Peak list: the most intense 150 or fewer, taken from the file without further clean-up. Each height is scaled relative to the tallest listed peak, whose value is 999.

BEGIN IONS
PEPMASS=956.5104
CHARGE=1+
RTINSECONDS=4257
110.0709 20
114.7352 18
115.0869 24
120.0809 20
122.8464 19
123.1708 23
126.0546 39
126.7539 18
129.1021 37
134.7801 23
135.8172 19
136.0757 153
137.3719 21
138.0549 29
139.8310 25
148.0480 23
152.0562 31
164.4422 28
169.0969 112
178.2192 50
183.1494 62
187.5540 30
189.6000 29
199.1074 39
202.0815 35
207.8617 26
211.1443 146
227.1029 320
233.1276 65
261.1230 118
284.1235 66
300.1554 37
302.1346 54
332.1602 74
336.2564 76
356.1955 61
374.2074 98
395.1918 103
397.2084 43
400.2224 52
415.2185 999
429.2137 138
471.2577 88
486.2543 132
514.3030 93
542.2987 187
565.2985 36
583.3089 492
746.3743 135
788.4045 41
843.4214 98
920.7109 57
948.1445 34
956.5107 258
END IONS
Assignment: LPYPAPEGI (confidence 99%)
Calculated mass: 955.5015 Da | Explained intensity: 81% | Protein match: BCL-6 corepressor (BCOR, Q6W2J9) | Protein positions: 658-666 | Organism: Homo sapiens | Residues whose order the peaks leave open: P6-I9
Peak assignments: 415.2185: y4; 583.3089: y6; 227.1029: internal PE; 956.5107: precursor; 542.2987: b5; 136.0757: immonium Y; 211.1443: b2; 429.2137: internal PYPA; 746.3743: y7; 486.2543: y5; 261.1230: internal PY; 169.0969: internal PA; 395.1918: internal PAPE; 374.2074: b3; 843.4214: y8; 514.3030: a5; 471.2577: b4; 332.1602: internal YPA; 284.1235: internal PEG; 233.1276: internal PY-CO; 183.1494: a2; 397.2084: y4-H2O; 199.1074: internal PE-CO; 300.1554: y3-H2O; 565.2985: y6-H2O

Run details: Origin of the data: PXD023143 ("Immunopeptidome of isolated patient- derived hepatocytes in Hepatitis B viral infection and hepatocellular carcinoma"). Organism of origin: Homo sapiens. Sample conditions: extract: HLA-I bound peptides (immunoprecipitation). Which protease was used? None; the peptides were measured undigested. Instrument = Orbitrap Fusion Lumos; fragmentation = HCD.